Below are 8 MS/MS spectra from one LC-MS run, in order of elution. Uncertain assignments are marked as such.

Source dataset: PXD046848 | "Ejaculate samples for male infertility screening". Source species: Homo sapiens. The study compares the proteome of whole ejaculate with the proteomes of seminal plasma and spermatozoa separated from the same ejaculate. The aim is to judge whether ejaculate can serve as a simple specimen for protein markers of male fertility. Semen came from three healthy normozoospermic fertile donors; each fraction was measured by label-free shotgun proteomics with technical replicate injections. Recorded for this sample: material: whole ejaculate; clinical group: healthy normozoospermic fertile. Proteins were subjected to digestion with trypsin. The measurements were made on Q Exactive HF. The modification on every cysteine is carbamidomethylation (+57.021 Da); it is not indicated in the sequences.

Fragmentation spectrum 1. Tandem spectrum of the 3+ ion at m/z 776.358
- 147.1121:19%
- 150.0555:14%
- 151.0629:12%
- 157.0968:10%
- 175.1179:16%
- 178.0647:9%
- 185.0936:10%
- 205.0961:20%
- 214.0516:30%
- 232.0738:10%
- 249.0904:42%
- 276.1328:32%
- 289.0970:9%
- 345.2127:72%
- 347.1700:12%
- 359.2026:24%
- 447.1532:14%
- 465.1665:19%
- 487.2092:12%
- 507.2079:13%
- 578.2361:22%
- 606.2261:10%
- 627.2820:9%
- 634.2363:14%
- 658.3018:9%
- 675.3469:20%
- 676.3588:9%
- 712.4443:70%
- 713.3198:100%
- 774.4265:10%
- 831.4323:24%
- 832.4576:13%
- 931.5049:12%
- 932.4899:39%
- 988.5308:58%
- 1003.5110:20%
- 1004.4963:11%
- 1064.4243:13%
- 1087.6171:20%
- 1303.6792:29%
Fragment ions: y1 +K = 147.1121, y3 +PT = 345.2127, y6 +ACV = 675.3469, y8 +GV = 831.4323, y9 +T = 932.4899, y10 +A = 1003.5110, b2 +FG = 205.0961, b3 +A = 276.1328, b4 +A = 347.1700, b6 +CA = 578.2361, b10 = 1064.4243
Call: FGAACAPTCQM[Oxidation]LATGVACVPTK
P(correct): 0.99
Intensity explained: 32%
Organism: Homo sapiens
Order not fixed by the main ion series: F1-G2, C5-A6, P7-Q10, M11-L12, G15-V16, A17-V19, P20-T21

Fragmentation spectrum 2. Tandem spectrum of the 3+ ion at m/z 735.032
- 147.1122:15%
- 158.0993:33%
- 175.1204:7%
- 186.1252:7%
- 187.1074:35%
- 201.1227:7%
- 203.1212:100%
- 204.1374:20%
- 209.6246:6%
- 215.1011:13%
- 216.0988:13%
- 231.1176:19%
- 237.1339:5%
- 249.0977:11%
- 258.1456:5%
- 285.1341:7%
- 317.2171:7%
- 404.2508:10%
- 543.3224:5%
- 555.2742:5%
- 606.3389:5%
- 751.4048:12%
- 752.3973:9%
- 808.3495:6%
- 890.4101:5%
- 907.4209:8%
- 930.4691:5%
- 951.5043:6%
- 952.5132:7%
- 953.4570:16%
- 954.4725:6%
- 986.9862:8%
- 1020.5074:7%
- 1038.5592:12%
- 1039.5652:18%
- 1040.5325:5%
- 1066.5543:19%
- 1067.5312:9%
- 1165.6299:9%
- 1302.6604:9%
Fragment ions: y1 +K = 147.1122, y2 +G = 204.1374, y3 +I = 317.2171, y4 +S = 404.2508, y6 +TT = 606.3389, y9 +SME = 953.4570, y10 +I = 1066.5543, y11 +V = 1165.6299, y12 +H = 1302.6604, y18^2+ = 986.9862, b2 +MV = 231.1176, y2-H2O = 186.1252, y2-NH3 = 187.1074, a2 = 203.1212, internal IS = 201.1227, internal HV = 237.1339, internal SIG = 258.1456
Call: MVNGQEELHVISMETTSIGK
P(correct): 0.99
Intensity explained: 58%
Organism: Homo sapiens
Order not fixed by the main ion series: M1-V2, N3-L8, S12-E14

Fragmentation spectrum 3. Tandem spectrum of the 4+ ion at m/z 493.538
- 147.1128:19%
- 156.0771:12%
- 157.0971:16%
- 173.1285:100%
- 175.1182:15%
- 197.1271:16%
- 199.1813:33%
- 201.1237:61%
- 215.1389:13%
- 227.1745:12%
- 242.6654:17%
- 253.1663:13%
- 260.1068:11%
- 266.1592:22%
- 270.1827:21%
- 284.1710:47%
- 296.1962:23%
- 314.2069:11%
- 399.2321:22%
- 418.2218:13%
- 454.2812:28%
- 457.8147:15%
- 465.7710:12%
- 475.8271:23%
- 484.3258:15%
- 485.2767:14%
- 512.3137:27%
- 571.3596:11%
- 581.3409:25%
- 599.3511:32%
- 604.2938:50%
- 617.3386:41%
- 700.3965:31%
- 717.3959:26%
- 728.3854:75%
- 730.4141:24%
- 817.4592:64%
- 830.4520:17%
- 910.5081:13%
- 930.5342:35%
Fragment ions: y1 +K = 147.1128, y2 +H = 284.1710, y4 +GI = 454.2812, y5 +Y = 617.3386, y6 +L = 730.4141, y7 +S = 817.4592, y8 +L = 930.5342, y8^2+ = 465.7710, b3 +LRE = 399.2321, b4 +L = 512.3137, b5 +S = 599.3511, b6 +E = 728.3854, y2-H2O = 266.1592, b2-NH3 = 253.1663, b5-H2O = 581.3409, b8-H2O = 910.5081, a6 = 700.3965, internal LS-CO = 173.1285, internal LL-CO = 199.1813, internal LS = 201.1237, internal LL = 227.1745, internal LSL-H2O = 296.1962, internal LSL = 314.2069
Call: LRELSELSLLSLYGIHK
P(correct): 0.99
Intensity explained: 72%
Organism: Homo sapiens
Order not fixed by the main ion series: L1-E3, L7-L9, G14-I15

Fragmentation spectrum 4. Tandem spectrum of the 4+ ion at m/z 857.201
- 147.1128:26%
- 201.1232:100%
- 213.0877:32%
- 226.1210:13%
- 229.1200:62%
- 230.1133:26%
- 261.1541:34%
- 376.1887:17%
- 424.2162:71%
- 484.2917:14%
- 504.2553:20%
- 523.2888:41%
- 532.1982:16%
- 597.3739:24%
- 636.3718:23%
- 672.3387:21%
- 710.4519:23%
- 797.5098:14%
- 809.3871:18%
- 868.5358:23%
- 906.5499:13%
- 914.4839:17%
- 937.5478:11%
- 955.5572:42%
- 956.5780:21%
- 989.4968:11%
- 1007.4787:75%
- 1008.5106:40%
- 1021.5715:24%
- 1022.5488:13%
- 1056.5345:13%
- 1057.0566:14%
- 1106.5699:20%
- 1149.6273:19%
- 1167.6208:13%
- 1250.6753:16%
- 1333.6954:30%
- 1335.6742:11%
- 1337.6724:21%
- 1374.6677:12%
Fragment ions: y1 +K = 147.1128, y6 = 672.3387, y7 +H = 809.3871, y9 +PT = 1007.4787, y9^2+ = 504.2553, y10 +V = 1106.5699, y13 +GAV = 1333.6954, y21^2+ = 1056.5345, b5 = 484.2917, b6 +L = 597.3739, b7 +L = 710.4519, b9 +SA = 868.5358, b10 +S = 955.5572, b12 +PD = 1167.6208, y9-H2O = 989.4968, b10-H2O = 937.5478, b12-H2O = 1149.6273
Call: KGANLLLSASPDFGDIAVSHVGAVVPTHGFSSFK
P(correct): 0.90
Intensity explained: 38%
Organism: Homo sapiens
Order not fixed by the main ion series: K1-L5, S8-A9, P11-D12, G14-V21, G22-V24, P26-T27, G29-F33

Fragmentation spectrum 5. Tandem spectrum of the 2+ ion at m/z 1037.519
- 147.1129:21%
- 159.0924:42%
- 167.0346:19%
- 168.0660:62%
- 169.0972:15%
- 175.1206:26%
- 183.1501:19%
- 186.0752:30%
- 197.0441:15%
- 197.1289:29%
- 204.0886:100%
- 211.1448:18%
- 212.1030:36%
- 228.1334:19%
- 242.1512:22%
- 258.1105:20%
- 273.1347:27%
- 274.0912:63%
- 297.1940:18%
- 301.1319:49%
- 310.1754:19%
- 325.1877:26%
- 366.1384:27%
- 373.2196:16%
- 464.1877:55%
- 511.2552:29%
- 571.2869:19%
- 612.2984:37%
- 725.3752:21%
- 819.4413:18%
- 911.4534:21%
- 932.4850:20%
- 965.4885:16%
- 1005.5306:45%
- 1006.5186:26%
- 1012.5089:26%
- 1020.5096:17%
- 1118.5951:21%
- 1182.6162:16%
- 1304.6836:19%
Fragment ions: y1 +R = 175.1206, y3 +PT = 373.2196, y7 = 819.4413, y8 +W = 1005.5306, y9 +I = 1118.5951, y10 +W = 1304.6836, b2 +QL = 242.1512, immonium W = 159.0924
Call: QLDVADQWIWFEGLPTR
P(correct): 0.90
Intensity explained: 18%
Organism: Homo sapiens
Order not fixed by the main ion series: Q1-L2, D3-Q7, F11-L14, P15-T16

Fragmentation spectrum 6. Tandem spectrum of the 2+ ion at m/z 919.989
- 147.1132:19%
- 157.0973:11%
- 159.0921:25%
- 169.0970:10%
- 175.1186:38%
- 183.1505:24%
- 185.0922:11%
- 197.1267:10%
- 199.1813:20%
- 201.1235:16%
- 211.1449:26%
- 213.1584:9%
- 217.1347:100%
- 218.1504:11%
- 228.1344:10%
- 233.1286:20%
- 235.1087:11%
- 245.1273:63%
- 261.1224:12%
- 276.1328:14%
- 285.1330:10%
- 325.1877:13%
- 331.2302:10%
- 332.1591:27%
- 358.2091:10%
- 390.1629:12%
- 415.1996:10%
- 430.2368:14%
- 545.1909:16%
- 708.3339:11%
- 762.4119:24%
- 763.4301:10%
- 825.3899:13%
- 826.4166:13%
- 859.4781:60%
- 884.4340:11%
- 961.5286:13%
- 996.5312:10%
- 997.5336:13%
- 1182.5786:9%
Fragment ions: y1 +K = 147.1132, y2 +A = 218.1504, y3 +I = 331.2302, b2 +IP = 211.1449, b3 +F = 358.2091, y2-NH3 = 201.1235, a2 = 183.1505
Call: IPFSTFQFLYTYIAK
P(correct): 0.90
Intensity explained: 15%
Organism: Homo sapiens
Order not fixed by the main ion series: I1-P2, S4-Y12

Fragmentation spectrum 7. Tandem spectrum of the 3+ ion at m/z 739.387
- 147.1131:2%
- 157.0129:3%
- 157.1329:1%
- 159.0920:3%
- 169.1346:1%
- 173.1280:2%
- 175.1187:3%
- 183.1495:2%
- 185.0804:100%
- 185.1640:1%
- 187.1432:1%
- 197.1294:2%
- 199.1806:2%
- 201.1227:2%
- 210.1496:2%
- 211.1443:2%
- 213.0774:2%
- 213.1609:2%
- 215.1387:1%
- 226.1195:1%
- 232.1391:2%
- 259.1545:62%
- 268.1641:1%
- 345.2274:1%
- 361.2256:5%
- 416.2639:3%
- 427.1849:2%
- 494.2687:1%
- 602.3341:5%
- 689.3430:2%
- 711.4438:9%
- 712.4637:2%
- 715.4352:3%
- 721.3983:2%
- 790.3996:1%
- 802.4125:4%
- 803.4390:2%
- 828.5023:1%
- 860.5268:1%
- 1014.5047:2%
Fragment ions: y1 +R = 175.1187, y2 +G = 232.1391, y3 +I = 345.2274, y4 +A = 416.2639, y5 +W = 602.3341, y6 +L = 715.4352, y7 +L = 828.5023, b2 +LP = 211.1443, b6 = 689.3430, b7 +I = 802.4125, b9 +PD = 1014.5047, a2 = 183.1495, immonium W = 159.0920
Call: LPVMTM[Oxidation]IPDVDCLLWAIGR
P(correct): 0.60
Competing matches: LPVM[Oxidation]TMIPDVDCLLWAIGR 0.25
The site of the modification is ambiguous.
Organism: Homo sapiens

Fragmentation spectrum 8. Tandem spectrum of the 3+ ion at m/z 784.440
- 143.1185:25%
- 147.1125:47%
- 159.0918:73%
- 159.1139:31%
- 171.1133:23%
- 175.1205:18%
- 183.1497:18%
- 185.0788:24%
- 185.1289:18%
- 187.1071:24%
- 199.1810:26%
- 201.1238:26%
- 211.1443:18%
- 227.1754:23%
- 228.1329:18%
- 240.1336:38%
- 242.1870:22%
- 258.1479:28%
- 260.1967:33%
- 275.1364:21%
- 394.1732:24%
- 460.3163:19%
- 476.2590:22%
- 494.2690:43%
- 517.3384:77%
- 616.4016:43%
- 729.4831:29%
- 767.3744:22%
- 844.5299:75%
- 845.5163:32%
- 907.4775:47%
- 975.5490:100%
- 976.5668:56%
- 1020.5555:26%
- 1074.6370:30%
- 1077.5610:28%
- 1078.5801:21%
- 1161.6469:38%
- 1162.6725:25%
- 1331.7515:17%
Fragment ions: y1 +K = 147.1125, y2 +L = 260.1967, y4 +SI = 460.3163, y5 +G = 517.3384, y6 +V = 616.4016, y7 +L = 729.4831, y8 +D = 844.5299, y9 +M = 975.5490, y10 +V = 1074.6370, y11 +S = 1161.6469, y13 +GL = 1331.7515, b2 +LK = 242.1870, b8 = 907.4775, b9 +I = 1020.5555, b10 +G = 1077.5610, internal IG-CO = 143.1185, internal SV-CO = 159.1139, internal IG = 171.1133, internal AI = 185.1289, internal SV = 187.1071, internal IL-CO = 199.1810, internal LS = 201.1238, internal IL = 227.1754, immonium W = 159.0918
Call: LKGYTSWAIGLSVMDLVGSILK
P(correct): 0.99
Intensity explained: 68%
Organism: Homo sapiens
Order not fixed by the main ion series: L1-K2, G3-A8, S19-I20